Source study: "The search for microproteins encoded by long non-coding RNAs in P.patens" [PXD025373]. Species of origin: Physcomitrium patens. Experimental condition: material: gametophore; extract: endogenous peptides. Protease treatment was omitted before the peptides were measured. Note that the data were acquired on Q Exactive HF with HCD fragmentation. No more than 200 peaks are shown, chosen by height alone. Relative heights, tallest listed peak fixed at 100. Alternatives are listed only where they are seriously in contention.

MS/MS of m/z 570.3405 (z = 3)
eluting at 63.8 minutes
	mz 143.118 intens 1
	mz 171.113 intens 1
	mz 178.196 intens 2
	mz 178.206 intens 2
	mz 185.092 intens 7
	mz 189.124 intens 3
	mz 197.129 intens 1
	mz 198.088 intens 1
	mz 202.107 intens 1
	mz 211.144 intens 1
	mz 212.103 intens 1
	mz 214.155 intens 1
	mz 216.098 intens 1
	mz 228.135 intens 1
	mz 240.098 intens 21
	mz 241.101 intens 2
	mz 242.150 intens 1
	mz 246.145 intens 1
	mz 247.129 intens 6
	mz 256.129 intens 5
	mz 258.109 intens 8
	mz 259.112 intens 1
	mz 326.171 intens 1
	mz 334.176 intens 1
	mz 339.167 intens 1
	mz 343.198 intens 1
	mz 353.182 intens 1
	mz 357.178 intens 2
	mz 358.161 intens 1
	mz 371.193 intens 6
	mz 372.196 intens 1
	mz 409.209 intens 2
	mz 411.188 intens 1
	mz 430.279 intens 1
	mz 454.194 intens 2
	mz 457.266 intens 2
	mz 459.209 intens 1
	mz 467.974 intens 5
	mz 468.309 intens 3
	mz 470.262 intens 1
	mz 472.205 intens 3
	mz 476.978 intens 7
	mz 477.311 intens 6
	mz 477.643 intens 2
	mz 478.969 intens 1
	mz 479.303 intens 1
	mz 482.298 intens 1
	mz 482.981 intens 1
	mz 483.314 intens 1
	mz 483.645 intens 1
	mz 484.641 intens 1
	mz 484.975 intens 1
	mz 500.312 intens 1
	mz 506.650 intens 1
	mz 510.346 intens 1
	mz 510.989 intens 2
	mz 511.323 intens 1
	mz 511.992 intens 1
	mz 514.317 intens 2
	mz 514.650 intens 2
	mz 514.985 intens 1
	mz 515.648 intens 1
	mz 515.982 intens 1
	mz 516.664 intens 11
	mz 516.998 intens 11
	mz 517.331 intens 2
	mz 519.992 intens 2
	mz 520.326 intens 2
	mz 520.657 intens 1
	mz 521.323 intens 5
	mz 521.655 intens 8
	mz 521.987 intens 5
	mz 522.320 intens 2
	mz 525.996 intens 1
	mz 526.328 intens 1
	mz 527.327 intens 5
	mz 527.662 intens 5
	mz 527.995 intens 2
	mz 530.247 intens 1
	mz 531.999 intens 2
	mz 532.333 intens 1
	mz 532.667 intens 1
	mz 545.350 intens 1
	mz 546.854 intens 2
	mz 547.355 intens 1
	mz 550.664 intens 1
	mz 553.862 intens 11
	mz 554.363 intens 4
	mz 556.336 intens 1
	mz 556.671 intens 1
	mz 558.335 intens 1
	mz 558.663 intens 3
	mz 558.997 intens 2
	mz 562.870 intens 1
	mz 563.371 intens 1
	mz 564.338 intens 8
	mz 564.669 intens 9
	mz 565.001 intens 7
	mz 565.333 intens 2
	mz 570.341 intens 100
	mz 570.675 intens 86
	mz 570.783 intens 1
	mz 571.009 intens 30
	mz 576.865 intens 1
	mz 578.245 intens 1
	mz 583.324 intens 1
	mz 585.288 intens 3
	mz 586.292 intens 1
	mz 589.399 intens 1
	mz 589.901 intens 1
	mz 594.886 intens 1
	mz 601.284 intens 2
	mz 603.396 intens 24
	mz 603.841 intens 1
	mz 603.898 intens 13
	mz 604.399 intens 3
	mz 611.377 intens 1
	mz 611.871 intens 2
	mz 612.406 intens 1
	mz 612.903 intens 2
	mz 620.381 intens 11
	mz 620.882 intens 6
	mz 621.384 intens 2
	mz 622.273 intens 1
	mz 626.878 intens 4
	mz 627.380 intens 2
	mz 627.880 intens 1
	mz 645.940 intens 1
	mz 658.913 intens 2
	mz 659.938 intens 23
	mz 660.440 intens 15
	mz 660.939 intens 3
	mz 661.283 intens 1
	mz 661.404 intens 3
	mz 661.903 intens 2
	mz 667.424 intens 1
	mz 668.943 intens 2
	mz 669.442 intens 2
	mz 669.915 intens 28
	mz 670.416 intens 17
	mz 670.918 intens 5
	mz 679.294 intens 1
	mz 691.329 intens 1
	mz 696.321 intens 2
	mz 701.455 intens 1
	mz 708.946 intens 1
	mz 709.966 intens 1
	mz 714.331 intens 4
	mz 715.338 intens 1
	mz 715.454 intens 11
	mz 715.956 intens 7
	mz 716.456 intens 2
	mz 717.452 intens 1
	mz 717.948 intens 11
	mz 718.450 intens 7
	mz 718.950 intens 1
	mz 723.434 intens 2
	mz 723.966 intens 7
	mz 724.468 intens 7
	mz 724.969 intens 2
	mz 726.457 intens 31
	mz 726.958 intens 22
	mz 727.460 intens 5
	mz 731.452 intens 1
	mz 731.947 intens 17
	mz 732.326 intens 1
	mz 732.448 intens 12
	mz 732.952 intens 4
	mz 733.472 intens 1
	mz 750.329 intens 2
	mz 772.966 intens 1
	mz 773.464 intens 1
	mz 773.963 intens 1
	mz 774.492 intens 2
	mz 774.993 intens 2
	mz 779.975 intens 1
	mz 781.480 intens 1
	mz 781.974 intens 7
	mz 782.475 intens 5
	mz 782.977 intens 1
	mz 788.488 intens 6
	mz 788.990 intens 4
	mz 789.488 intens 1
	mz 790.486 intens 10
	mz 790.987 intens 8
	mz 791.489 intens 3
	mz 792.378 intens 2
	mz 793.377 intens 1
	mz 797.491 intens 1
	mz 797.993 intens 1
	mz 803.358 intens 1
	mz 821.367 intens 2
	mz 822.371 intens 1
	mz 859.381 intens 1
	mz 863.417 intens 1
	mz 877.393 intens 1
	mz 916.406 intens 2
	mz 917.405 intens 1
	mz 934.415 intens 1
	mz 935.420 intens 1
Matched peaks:
247.129 y2 +LD
457.266 y4 +PL
576.865 y10++
620.381 y11++ +S
669.915 y12++ +V
726.457 y13++ +L
484.641 y13+++
790.486 y14++ +Q
527.327 y14+++
258.109 b2 +[+42.0106]-SQ
371.193 b3 +L
470.262 b4 +V
626.878 b11++
731.947 b13++ +PL
788.488 b14++ +L
611.377 y11-H2O++
611.871 y11-NH3++
661.404 y12-NH3++
717.948 y13-NH3++
781.480 y14-H2O++
781.974 y14-NH3++
240.098 b2-H2O
353.182 b3-H2O
723.434 b13-NH3++
779.975 b14-NH3++
343.198 a3
564.338 prec-H2O+++
564.669 prec-NH3+++
570.341 prec+++
211.144 int PL
214.155 int QL-CO
242.150 int QL
241.101 b2-H2O isotope
259.112 b2 isotope
372.196 b3 isotope
484.975 y13+++ isotope
527.662 y14+++ isotope
527.995 y14+++ 2nd isotope
565.001 prec-NH3+++ isotope
565.333 prec-NH3+++ 2nd isotope
570.675 prec+++ isotope
571.009 prec+++ 2nd isotope
620.882 y11++ isotope
621.384 y11++ 2nd isotope
627.380 b11++ isotope
627.880 b11++ 2nd isotope
661.903 y12-NH3++ isotope
670.416 y12++ isotope
670.918 y12++ 2nd isotope
718.450 y13-NH3++ isotope
718.950 y13-NH3++ 2nd isotope
726.958 y13++ isotope
727.460 y13++ 2nd isotope
732.448 b13++ isotope
732.952 b13++ 2nd isotope
782.475 y14-NH3++ isotope
782.977 y14-NH3++ 2nd isotope
788.990 b14++ isotope
789.488 b14++ 2nd isotope
790.987 y14++ isotope
791.489 y14++ 2nd isotope
Peptide: [+42.0106]-SQLVSAARRLKPLLD - 0.99
Molecular formula: C75H133N23O22 | Calculated mass: 1707.9996 Da | Explained intensity: 62% | Bond coverage: 8 of 14 | Protein's organism: Physcomitrium patens | Stretches of unproven order: A6-K11, P12-L13